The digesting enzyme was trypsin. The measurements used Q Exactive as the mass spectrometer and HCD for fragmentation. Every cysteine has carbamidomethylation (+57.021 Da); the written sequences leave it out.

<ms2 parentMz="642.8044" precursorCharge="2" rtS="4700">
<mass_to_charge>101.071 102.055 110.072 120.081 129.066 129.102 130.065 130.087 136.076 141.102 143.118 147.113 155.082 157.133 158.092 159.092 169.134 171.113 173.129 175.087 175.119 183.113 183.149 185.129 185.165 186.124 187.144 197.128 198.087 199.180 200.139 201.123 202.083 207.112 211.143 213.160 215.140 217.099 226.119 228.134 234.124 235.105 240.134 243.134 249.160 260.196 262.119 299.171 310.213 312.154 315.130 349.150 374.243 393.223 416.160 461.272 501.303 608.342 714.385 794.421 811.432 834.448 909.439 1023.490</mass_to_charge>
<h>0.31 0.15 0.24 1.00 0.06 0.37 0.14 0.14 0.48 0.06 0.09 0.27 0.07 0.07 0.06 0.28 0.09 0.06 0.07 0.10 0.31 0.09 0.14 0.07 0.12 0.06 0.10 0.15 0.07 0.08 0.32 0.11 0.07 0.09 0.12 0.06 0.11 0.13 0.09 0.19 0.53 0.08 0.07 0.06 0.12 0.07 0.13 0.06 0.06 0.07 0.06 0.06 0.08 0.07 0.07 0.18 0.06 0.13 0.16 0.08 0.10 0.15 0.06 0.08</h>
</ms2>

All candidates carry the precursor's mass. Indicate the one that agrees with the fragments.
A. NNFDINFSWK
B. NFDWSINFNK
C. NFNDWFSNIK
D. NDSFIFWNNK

Final answer: C, NFNDWFSNIK. Matches (b and y ions) = 3 for A, 3 for B, 9 for C and 1 for D.

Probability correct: 0.99
Peak labels: imm. F (120.081) | y1-18 (129.102) | y1-17 (130.087) | y1 (147.113) | imm. W (159.092) | a2 (234.124) | y2 (260.196) | b2 (262.119) | int. FSN (349.150) | y3 (374.243) | int. NDW (416.160) | y4 (461.272) | y5 (608.342) | y6 (794.421) | y7 (909.439) | y8 (1023.490)